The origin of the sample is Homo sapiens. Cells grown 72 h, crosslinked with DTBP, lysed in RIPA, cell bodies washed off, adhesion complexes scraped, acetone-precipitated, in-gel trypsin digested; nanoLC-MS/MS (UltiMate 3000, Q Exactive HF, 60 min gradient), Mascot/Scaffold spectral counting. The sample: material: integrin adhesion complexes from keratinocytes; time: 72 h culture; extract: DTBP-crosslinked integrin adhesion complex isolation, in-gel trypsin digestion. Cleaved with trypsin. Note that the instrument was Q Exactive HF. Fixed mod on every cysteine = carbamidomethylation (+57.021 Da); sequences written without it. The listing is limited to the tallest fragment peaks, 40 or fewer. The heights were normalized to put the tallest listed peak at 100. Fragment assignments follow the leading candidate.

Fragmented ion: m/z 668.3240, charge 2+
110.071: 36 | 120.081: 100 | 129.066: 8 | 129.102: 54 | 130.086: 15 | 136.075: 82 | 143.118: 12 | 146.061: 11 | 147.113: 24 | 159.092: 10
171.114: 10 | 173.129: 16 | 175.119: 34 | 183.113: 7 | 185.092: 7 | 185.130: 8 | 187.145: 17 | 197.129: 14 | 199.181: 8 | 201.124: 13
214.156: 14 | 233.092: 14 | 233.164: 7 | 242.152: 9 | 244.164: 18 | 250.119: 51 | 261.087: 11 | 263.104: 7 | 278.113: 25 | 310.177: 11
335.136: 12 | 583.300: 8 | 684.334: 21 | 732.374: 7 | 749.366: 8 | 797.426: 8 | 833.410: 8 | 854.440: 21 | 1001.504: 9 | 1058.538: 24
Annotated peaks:
y1: 147.11
y2: 310.18
y4: 583.30
y5: 684.33
y6: 797.43
y7: 854.44
y8: 1001.50
y9: 1058.54
b2: 278.11
b3: 335.14
y1-H2O: 129.10
y1-NH3: 130.09
b2-NH3: 261.09
a2: 250.12
internal GI-CO: 143.12
internal GI: 171.11
immonium F: 120.08
immonium Y: 136.08
Rank 1: NYGFGITCIYK
Probability: 0.99
Mods: only the fixed ones | Calculated mass: 1334.6329 Da | Matched intensity: 64% | Cleavages seen: 8 of 10 | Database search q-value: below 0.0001 | Neutral mass: 1334.633 Da | Stretches of unproven order: N1-Y2, C8-I9